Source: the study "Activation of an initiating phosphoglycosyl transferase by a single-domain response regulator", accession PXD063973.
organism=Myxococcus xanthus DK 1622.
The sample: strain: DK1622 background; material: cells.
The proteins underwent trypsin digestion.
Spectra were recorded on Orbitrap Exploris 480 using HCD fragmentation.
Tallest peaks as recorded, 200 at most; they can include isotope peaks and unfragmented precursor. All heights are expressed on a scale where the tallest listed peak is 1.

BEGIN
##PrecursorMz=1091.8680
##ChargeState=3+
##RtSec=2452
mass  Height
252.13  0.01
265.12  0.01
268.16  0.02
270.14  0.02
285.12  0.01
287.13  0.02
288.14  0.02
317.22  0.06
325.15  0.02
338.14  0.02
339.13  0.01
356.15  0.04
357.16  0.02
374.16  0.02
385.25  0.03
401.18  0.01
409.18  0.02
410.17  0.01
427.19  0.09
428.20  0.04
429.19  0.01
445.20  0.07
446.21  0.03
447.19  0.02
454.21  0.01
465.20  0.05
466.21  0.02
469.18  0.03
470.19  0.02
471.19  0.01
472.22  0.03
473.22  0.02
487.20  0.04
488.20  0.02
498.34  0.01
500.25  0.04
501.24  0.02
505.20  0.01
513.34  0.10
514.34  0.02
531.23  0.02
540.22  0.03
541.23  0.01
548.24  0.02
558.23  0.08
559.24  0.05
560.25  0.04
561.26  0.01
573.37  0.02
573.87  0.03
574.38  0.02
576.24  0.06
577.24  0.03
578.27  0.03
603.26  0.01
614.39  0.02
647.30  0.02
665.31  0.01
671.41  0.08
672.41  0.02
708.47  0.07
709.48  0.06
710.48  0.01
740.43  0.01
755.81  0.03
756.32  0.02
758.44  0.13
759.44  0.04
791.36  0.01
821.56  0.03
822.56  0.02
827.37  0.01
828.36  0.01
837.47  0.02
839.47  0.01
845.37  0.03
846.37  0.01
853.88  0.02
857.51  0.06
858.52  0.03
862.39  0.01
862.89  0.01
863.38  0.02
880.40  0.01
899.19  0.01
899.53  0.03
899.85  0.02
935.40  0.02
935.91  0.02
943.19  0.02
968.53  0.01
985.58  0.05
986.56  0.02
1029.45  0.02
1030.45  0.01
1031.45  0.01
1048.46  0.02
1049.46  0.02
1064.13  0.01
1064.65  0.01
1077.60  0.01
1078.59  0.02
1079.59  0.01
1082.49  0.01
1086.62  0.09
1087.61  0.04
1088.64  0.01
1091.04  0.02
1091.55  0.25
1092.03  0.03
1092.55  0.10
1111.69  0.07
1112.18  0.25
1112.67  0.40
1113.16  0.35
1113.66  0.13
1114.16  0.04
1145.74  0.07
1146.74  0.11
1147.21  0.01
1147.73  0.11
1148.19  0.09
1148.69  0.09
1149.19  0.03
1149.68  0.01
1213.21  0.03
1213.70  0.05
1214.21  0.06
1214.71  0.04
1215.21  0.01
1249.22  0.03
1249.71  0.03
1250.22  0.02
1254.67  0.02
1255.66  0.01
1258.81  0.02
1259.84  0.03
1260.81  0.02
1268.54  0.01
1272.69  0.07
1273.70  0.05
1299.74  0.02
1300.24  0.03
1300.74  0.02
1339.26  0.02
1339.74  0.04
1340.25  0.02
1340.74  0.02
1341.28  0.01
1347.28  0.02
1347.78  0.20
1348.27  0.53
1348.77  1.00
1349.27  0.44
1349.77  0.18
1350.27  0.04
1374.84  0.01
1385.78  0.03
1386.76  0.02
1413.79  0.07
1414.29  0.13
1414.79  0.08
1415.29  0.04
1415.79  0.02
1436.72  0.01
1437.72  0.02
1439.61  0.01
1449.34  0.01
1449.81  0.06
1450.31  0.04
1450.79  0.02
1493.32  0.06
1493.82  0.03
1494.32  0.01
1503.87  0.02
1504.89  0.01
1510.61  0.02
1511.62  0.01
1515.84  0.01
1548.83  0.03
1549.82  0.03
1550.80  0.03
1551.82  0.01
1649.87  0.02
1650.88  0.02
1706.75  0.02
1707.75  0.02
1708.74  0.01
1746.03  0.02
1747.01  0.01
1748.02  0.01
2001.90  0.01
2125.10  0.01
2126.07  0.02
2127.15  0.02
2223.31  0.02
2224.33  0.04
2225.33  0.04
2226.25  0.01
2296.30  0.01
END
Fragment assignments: y3 317.22; y5 513.34; y6 614.39; y7 671.41; y8 758.44; y9 857.51; y10 985.58; y11 1086.62; y12 1272.69; y13 1385.78; y14 1548.83; y15 1649.87; b4 465.20; b6 665.31; b9 880.40; b13 1268.54; b15 1439.61; b16 1510.61; y8-H2O 740.43; y10-NH3 968.53; y12-H2O 1254.67; y12-NH3 1255.66; b4-H2O 447.19; b6-H2O 647.30; b8-H2O 791.36; b9-H2O 862.39; b18-H2O 1706.75; b18-NH3 1707.75; b4 isotope 466.21; y5 isotope 514.34; y7 isotope 672.41; y8 isotope 759.44; y9 isotope 858.52; y12 isotope 1273.70; b16 isotope 1511.62; y14 isotope 1549.82; y15 isotope 1650.88
Possible sequences:
1. AEYTLSGSASDADGNALTYLWTQVSGTPVAVK isolated at M+1 (0.90)
Calculated mass: 3271.5885 Da
Bond coverage: 18 of 31
Likely also present: GSAASAMPTAMAPPGLINKEDIPQVLPILPLR (3+, m/z 1090.27): b4 287.13; b5 374.16; y3 385.25; b6 445.20; y4 498.34; b7 576.24; y6 708.47; y7 821.56; y10 1145.74